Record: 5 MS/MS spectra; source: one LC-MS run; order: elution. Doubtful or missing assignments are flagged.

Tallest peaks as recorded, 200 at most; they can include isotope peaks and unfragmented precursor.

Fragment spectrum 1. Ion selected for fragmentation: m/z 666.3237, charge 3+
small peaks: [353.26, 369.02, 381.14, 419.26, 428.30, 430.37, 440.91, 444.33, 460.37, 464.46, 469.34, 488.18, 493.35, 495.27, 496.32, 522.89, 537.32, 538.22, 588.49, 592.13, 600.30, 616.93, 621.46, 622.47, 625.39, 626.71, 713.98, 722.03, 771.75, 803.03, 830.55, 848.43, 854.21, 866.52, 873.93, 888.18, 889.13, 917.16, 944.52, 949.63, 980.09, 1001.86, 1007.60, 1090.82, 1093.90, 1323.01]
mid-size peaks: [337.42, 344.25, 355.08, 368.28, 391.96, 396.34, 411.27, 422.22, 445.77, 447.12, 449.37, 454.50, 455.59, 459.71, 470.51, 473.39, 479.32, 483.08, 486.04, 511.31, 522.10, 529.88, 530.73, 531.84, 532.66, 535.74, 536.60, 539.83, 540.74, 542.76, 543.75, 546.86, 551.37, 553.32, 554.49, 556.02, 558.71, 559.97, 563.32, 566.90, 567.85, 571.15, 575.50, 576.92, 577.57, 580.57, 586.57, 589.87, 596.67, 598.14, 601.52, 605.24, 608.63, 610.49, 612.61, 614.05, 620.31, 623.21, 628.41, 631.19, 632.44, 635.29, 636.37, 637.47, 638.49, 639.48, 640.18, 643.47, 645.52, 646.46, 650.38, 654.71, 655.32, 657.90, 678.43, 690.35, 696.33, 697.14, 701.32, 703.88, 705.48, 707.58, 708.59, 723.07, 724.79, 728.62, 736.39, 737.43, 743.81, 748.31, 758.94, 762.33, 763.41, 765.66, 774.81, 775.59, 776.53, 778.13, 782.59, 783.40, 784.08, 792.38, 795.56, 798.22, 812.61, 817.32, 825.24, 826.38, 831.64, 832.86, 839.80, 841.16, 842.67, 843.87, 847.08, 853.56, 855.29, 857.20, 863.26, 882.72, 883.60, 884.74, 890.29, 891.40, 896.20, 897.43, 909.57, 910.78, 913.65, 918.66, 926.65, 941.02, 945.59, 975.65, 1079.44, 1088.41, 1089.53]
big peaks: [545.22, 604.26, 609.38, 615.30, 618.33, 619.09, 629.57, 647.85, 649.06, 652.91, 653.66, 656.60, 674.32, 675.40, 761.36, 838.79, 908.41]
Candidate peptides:
  GSPIHESPLGLFSPEEDGK via the M+1 peak, firm
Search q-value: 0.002
Explained peaks: 674.32 [y6], 761.36 [y7], 908.41 [y8], 511.31 [y9^2+], 926.65 [y17^2+], 459.71 [b9^2+], 545.22 [b11^2+], 774.81 [b15^2+], 690.35 [b7-H2O], 609.38 [b12-H2O^2+], 652.91 [b13-H2O^2+], 618.33 [b12^2+ or y17^3+], 675.40 [y6 iso1], 762.33 [y7 iso1], 909.57 [y8 iso1]

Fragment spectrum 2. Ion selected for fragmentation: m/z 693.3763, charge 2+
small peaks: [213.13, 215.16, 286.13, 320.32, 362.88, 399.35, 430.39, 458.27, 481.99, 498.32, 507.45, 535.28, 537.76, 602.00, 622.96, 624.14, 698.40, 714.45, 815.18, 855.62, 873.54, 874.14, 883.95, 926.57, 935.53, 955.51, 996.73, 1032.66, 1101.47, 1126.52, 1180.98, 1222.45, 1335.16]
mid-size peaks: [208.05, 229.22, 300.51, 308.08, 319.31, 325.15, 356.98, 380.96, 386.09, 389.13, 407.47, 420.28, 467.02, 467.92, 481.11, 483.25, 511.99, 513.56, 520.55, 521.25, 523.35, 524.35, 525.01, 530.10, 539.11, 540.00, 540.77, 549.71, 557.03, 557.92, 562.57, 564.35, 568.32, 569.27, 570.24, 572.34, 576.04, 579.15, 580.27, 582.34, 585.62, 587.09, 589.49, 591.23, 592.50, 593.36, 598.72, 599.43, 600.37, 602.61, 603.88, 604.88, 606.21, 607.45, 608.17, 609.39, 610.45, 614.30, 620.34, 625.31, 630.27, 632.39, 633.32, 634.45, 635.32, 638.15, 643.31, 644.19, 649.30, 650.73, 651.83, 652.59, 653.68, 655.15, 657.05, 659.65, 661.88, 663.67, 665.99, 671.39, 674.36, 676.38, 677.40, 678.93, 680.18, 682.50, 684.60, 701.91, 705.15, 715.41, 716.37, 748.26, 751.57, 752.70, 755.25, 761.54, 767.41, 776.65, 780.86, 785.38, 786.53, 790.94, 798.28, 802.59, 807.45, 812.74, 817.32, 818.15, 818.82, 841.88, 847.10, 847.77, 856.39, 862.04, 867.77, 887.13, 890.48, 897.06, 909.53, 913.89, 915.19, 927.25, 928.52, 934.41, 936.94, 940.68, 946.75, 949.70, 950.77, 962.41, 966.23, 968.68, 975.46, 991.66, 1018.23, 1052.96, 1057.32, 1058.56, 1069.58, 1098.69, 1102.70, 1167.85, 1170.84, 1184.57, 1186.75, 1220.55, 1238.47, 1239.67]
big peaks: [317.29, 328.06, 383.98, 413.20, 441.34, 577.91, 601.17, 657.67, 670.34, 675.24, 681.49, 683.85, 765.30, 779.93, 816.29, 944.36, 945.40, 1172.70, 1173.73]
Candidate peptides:
  VLDIQTDPWGIK via the M+1 peak, firm
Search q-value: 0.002
Explained peaks: 317.29 [y3], 600.37 [y5], 715.41 [y6], 816.29 [y7], 944.36 [y8], 1172.70 [y10], 213.13 [b2], 328.06 [b3], 441.34 [b4], 569.27 [b5], 670.34 [b6], 785.38 [b7], 582.34 [y5-H2O], 767.41 [b7-H2O], 1220.55 [b11-H2O], 413.20 [a4], 683.85 [precursor-H2O^2+], 716.37 [y6 iso1], 817.32 [y7 iso1], 945.40 [y8 iso1], 1173.73 [y10 iso1]

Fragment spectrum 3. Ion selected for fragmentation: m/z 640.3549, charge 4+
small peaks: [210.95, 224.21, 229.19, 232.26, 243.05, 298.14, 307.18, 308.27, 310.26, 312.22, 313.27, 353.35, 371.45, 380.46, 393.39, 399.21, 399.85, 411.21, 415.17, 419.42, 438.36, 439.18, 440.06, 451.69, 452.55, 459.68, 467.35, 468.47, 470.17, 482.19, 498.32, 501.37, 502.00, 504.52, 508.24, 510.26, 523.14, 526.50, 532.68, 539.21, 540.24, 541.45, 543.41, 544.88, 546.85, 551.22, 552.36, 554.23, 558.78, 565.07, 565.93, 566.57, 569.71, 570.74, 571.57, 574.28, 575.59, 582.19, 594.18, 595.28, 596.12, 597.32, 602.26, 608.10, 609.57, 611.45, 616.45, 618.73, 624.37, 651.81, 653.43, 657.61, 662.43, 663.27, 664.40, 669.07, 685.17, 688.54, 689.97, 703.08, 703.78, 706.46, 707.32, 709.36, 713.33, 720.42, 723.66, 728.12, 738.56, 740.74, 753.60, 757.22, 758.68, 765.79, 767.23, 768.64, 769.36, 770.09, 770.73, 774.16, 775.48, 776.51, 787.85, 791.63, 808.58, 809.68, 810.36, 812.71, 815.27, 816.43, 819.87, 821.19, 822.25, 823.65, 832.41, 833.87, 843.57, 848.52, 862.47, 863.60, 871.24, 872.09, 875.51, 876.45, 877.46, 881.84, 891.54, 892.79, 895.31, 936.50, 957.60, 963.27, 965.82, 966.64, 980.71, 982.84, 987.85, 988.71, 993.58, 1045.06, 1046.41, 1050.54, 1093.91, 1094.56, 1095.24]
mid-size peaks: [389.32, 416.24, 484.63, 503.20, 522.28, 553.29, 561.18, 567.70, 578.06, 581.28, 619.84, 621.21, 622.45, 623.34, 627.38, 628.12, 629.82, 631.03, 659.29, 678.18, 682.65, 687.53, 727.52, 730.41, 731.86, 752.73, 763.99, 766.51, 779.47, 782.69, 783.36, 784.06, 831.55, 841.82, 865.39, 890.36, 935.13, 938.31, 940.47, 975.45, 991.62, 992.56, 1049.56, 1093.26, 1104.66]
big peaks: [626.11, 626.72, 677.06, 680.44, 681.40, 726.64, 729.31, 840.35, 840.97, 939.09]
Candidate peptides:
  KIEPLVPVDLVVDHSVQIDHFR via the M+3 peak, firm
Explained peaks: 574.28 [y4], 627.38 [y10^2+], 677.06 [y11^2+], 726.64 [y12^2+], 783.36 [y13^2+], 840.35 [y14^2+], 890.36 [y15^2+], 938.31 [y16^2+], 626.11 [y16^3+], 729.31 [y19^3+], 581.28 [b5], 680.44 [b6], 1104.66 [b10], 553.29 [a5 or b10^2+], 991.62 [b9 or b18^2+], 582.19 [b5 iso1], 681.40 [b6 iso1]

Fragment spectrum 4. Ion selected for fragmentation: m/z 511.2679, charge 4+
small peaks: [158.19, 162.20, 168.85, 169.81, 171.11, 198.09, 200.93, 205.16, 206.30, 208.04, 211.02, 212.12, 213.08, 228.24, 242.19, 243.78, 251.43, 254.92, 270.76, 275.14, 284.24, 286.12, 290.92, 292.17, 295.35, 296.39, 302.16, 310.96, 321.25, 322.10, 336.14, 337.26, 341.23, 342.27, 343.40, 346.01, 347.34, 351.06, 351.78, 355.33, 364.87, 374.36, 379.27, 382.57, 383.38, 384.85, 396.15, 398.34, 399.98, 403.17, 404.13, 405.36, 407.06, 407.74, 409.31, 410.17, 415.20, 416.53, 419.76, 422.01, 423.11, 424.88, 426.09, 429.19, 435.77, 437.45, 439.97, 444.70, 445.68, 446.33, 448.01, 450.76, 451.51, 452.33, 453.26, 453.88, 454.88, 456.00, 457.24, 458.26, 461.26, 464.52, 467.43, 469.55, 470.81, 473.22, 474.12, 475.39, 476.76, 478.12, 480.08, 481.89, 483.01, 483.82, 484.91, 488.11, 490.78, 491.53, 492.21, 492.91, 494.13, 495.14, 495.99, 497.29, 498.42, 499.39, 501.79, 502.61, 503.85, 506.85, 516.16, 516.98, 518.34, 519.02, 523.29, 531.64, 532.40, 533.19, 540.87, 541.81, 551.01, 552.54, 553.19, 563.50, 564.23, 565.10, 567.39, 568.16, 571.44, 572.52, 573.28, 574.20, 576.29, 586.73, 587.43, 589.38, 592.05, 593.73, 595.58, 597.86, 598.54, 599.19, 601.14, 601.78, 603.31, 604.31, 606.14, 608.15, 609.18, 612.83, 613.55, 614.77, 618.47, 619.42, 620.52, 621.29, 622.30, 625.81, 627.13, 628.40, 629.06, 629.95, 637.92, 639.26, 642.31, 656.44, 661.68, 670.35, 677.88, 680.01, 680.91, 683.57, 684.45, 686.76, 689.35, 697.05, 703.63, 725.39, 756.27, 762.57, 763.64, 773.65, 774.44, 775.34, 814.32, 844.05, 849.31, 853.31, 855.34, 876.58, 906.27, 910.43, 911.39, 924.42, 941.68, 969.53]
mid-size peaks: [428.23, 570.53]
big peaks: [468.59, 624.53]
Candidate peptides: no confident match

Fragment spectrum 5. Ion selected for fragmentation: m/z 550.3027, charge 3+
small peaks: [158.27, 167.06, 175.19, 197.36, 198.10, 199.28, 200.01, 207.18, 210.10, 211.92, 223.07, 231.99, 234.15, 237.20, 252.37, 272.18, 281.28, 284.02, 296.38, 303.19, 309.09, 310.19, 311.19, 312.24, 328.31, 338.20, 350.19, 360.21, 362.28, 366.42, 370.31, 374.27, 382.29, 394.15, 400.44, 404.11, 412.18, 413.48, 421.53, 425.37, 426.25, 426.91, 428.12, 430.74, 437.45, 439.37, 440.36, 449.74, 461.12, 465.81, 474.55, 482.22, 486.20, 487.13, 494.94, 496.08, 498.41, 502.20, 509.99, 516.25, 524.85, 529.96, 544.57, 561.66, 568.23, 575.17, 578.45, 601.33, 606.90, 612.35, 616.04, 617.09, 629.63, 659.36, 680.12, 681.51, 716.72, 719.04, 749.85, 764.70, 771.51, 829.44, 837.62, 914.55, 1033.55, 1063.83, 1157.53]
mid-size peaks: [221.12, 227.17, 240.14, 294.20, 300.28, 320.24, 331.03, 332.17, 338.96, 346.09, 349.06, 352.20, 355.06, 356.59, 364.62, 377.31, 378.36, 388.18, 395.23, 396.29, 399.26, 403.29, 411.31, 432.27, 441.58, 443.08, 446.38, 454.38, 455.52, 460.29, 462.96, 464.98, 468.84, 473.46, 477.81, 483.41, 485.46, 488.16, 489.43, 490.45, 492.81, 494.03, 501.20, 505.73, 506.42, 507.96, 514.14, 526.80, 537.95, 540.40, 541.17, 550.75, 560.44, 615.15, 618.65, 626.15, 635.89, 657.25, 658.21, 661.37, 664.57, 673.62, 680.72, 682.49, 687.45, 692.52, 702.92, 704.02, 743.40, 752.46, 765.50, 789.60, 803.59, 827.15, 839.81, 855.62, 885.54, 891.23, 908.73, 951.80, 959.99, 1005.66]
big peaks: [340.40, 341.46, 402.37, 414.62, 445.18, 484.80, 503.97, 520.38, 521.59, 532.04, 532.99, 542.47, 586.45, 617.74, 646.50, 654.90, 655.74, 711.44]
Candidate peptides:
  LLLPGWFGFGSAVQR via the M+1 peak, good
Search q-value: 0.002
Explained peaks: 402.37 [y3], 473.46 [y4], 560.44 [y5], 411.31 [y8^2+], 484.80 [y9^2+], 654.90 [y12^2+], 711.44 [y13^2+], 227.17 [b2], 340.40 [b3], 437.45 [b4], 680.72 [b6], 414.62 [b7^2+], 615.15 [b12-H2O^2+], 199.28 [a2], 474.55 [y4 iso1]

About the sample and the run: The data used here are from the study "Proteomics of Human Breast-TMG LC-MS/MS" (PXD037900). The study characterises the proteome of decellularized normal human breast tissue extracellular matrix and the tissue matrix gel hydrogel derived from it, to check that the hydrogel preserves native matrix proteins, especially collagens. Breast tissue from two mastectomy patients was decellularized, freeze-dried and analysed by LC-MS/MS. These runs cover the decellularized matrix samples. The sample: organism: Homo sapiens; material: decellularized breast tissue extracellular matrix; method: nanoLC-MS/MS, LTQ-Orbitrap Elite. Protease used: trypsin. Frag. method: CID. Fragment tolerance: 0.5 m/z.